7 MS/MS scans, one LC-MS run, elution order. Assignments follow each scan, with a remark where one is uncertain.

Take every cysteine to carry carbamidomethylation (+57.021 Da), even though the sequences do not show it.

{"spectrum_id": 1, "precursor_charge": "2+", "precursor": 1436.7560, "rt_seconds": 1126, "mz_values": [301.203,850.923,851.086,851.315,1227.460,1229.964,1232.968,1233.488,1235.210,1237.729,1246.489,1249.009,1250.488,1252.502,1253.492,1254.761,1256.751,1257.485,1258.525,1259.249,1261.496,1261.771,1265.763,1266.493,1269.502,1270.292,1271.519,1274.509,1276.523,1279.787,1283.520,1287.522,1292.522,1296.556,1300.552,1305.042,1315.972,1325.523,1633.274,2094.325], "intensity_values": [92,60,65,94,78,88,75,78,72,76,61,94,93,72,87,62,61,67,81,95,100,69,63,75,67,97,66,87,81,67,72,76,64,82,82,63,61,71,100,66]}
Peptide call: unknown
Measured neutral mass: 2871.497 Da

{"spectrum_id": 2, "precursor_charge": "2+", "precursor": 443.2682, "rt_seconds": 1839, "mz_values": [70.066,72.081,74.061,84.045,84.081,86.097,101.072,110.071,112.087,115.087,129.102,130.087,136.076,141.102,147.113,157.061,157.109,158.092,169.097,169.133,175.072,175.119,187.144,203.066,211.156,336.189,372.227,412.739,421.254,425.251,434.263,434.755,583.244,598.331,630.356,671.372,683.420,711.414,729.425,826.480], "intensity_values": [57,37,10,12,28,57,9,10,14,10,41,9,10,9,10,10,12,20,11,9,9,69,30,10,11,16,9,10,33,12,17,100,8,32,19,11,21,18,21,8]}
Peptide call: RVSTPGLR - 80%
Measured neutral mass: 884.522 Da
Identified fragments: Imm-P 70.066; Imm-V 72.081; Imm-T 74.061; Imm-L/I 86.097; Imm-R-NH3 112.087; y1-H2O+ 157.109; y1-NH3+ 158.092; y1+ 175.119; y4-NH3+ 425.251; p-H2O++ 434.263; p-NH3++ 434.755; b6+ 598.331; y6+ 630.356; a7+ 683.420; b7+ 711.414; y7+ 729.425

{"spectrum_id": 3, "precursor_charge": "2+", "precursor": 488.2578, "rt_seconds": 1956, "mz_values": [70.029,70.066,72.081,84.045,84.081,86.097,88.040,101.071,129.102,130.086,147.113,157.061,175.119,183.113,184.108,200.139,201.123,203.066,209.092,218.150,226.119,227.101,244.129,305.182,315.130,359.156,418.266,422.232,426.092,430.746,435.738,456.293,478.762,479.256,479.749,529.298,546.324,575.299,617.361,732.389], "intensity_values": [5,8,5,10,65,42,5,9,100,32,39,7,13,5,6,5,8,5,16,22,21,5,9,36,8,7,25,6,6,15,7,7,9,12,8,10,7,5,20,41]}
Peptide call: DAQLSAKDK - 60%
Measured neutral mass: 974.501 Da
Identified fragments: Imm-Q-NH3 84.045; Imm-K-NH3 84.081; Imm-L/I 86.097; a1+ 88.040; Imm-Q 101.071; y1-H2O+ 129.102; y1-NH3+ 130.086; y1+ 147.113; y2-H2O+ 244.129; b3+ 315.130; y8-NH3++ 422.232; y8++ 430.746; p-H2O++ 479.256; p-NH3++ 479.749

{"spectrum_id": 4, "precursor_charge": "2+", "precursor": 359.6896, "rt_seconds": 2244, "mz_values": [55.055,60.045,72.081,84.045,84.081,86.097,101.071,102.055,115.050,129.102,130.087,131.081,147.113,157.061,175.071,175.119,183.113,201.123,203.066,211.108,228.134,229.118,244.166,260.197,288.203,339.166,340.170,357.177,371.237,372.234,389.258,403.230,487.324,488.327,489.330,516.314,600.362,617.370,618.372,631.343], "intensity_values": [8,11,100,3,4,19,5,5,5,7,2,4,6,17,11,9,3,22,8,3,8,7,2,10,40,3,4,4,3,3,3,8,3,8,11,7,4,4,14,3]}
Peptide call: unassigned
Measured neutral mass: 717.365 Da

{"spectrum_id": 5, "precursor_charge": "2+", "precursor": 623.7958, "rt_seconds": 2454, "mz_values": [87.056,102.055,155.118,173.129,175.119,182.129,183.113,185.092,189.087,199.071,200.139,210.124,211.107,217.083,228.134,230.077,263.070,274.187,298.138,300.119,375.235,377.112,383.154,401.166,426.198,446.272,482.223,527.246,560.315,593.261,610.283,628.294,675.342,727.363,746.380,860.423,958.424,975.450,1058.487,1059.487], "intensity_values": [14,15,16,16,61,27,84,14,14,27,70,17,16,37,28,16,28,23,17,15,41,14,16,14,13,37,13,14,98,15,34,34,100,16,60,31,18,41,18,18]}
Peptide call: not identified
Measured neutral mass: 1245.577 Da
A peptide near this m/z would explain some peaks: QVSETTVM(+15.99)DNADNATVR/3 at m/z 622.95, with y1+ 175.119; b2+ 228.134; y2+ 274.187; y3+ 375.235; y4+ 446.272; y5+ 560.315; y6+ 675.342; y7+ 746.380; y8+ 860.423; y9+ 975.450

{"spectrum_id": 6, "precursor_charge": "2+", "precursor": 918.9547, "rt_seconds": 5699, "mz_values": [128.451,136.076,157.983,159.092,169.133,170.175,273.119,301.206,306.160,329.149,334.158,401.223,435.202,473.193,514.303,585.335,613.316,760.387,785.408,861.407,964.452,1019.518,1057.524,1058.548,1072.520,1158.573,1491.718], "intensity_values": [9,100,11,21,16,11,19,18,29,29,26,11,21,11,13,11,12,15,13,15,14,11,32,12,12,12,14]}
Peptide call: no reliable match
Measured neutral mass: 1835.895 Da

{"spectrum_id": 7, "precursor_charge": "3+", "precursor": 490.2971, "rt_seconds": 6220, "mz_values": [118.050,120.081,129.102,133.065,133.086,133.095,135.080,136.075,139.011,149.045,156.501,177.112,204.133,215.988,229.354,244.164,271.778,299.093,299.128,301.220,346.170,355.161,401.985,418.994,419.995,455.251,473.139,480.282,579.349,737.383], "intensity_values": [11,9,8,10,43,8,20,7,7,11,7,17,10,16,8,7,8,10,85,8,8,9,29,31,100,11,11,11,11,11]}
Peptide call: unassigned
Measured neutral mass: 1467.869 Da

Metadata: Species: Segatella baroniae B14. Prevotella bryantii B14 was grown anaerobically with or without monensin (ethanol vehicle control) and sampled over 72 h for label-free proteomics. The design compares monensin-treated and control cultures across time points, with triplicate cultures. Protein extraction, SDS-PAGE, in-gel tryptic digest, STAGE tips; nano-LC (C18, 110 min gradient) on Q Exactive HF-X, label-free quantification with MaxQuant. Conditions of this sample: strain: B14; material: cells; medium: M2-B. Protein digestion was performed with trypsin. Fragmentation: HCD.